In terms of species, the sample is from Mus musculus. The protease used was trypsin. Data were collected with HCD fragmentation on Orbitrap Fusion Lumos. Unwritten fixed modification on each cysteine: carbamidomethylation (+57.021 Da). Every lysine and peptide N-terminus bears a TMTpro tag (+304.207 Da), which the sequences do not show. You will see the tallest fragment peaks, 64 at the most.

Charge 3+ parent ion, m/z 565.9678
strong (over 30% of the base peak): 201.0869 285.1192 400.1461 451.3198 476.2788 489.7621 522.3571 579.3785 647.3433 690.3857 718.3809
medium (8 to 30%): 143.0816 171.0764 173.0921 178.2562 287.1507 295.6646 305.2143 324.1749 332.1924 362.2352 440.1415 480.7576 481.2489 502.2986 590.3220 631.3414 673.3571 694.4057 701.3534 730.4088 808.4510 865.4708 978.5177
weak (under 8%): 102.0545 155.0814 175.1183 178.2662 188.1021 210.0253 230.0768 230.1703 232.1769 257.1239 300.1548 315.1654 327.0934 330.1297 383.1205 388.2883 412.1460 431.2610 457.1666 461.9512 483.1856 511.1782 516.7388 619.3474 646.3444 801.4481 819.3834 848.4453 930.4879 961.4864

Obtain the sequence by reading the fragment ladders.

For the precursor at m/z 565.9678 in charge state 3+, the neutral mass is 1694.882 Da.

y fragments, read from the C-terminus, starting with one water and one proton (19.018):
y1 451.3198: +432.3020 = K(+304.21)
y2 522.3571: +71.0373 = A
y3 579.3785: +57.0214 = G
y4 694.4057: +115.0272 = D
y5 808.4510: +114.0453 = N
y6 865.4708: +57.0198 = G
y7 978.5177: +113.0469 = P(+15.99)
Delta (MH+ - last y): 717.37 = a gap that this step does not resolve

Reading from the N-terminal end, the b series starts at a proton (1.007):
b1 362.2352: +361.2279 = G with the terminal +304.21
b2 476.2788: +114.0436 = N
b3 590.3220: +114.0432 = N
b4 647.3433: +57.0213 = G
b5 718.3809: +71.0376 = A

Peptide matched to the spectrum: GNNGAP(ox)GNDGAK, computed mass 1694.883 Da.

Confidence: fairly confident
Fragment ions: 143.0816 is internal P(ox)G-CO, 171.0764 is internal P(ox)G, 230.0768 is internal ND, 285.1192 is internal P(ox)GN, 305.2143 is tag ion, 362.2352 is b1+, 400.1461 is internal P(ox)GND, 451.3198 is y1+, 457.1666 is internal P(ox)GNDG, 476.2788 is b2+, 480.7576 is y7-H2O++, 481.2489 is y7-NH3++, 489.7621 is y7++, 522.3571 is y2+, 579.3785 is y3+, 590.3220 is b3+, 619.3474 is a4+, 647.3433 is b4+, 690.3857 is a5+, 694.4057 is y4+, 701.3534 is b5-NH3+, 718.3809 is b5+, 808.4510 is y5+, 848.4453 is y6-NH3+, 865.4708 is y6+, 961.4864 is y7-NH3+, 978.5177 is y7+